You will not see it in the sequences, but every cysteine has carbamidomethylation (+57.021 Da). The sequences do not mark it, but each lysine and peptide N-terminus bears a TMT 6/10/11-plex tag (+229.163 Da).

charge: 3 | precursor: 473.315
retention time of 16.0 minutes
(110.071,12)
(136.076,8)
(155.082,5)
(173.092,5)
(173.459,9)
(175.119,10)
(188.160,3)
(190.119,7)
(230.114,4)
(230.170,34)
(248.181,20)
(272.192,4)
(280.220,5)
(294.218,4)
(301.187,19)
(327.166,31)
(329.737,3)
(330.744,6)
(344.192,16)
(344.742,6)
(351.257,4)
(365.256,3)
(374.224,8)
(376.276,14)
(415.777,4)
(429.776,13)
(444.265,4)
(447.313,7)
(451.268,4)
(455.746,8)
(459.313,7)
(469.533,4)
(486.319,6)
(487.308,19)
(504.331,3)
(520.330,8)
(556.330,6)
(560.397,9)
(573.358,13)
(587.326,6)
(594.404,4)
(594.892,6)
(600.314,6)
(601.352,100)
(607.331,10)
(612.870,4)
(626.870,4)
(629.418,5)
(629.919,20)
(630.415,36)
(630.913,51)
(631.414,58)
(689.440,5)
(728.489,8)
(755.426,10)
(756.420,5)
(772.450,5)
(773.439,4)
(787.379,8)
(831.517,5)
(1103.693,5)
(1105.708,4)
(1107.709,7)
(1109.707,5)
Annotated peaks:
* 376.28 = y1
* 447.31 = y2
* 560.40 = y3
* 689.44 = y4
* 831.52 = y6
* 294.22 = b1++
* 329.74 = b2++
* 365.26 = b3++
* 429.78 = b4++
* 486.32 = b5++
* 272.19 = y3-NH3++
* 230.17 = intact tag
Possible identities:
  KAAELAK: fairly high
PTMs: only the fixed ones | Theoretical neutral mass: 1416.9273 Da | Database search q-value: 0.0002 | Protein match: NADH dehydrogenase [ubiquinone] 1 beta subcomplex subunit 7 (NDUFB7, P17568) | Residues: 118-124 | Measured neutral mass: 1416.923 Da

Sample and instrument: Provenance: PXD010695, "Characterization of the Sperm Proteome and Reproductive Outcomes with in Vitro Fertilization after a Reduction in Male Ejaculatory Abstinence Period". The sample originates from Homo sapiens. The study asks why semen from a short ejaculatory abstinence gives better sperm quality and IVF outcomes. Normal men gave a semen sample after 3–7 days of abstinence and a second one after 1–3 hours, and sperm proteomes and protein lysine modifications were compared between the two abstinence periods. Conditions of this sample: material: sperm from semen; clinical group: normal. The digesting enzyme was trypsin. Precursors were fragmented using HCD; instrument: Orbitrap Fusion.